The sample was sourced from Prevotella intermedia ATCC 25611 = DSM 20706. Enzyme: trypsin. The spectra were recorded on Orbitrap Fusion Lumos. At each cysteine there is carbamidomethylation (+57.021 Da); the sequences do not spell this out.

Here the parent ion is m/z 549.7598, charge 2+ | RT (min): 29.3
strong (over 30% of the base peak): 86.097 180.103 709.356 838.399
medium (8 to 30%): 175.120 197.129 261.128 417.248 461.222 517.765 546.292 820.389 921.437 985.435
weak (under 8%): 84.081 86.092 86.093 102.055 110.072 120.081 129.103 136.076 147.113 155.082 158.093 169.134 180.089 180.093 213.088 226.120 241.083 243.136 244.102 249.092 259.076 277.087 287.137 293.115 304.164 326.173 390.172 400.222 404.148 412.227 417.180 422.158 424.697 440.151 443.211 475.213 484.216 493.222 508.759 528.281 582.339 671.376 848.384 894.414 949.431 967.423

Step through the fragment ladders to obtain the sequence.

Precursor neutral mass is 1097.505 Da (m/z 549.7598, charge state 2+).

y series (read from the C-terminus; start 19.018, water plus a proton):
y1 175.120: +156.102 = R
y2 304.164: +129.044 = E
y3 417.248: +113.084 = L/I
y4 546.292: +129.044 = E
y5 709.356: +163.064 = Y
y6 838.399: +129.043 = E
y7 985.435: +147.036 = M(+15.99)
What is left from the last y ion to MH+: 113.08 = L/I

b ladder (N-terminus first), start = proton (1.007):
b2 261.128: +260.121 = possibly L/I + M(+15.99), or P + Y (order not shown)
b3 390.172: +129.044 = E

The match is IM[Oxidation]EYELER (calculated mass 1097.506 Da). The mass differences alone cannot distinguish L from I.

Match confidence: 99%
Peak assignments: imm(L/I) = 86.097; imm(E) = 102.055; imm(Y) = 136.076; y1-NH3 = 158.093; y1 = 175.120; b2-CH4SO = 197.129; int(EL) = 243.136; int(M[Oxidation]E-CO) = 249.092; int(M[Oxidation]E-H2O) = 259.076; b2 = 261.128; int(M[Oxidation]E) = 277.087; y2-NH3 = 287.137; int(EY) = 293.115; y2 = 304.164; b3-CH4SO = 326.173; b3 = 390.172; y3-NH3 = 400.222; int(EYE-H2O) = 404.148; y3 = 417.248; int(EYE) = 422.158; int(M[Oxidation]EY) = 440.151; y7-CH4SO++ = 461.222; y7-H2O++ = 484.216; y7++ = 493.222; precursor-CH4SO++ = 517.765; y4-H2O = 528.281; y4 = 546.292; y5 = 709.356; y6-H2O = 820.389; y6 = 838.399; y7-CH4SO = 921.437; y7-H2O = 967.423; y7 = 985.435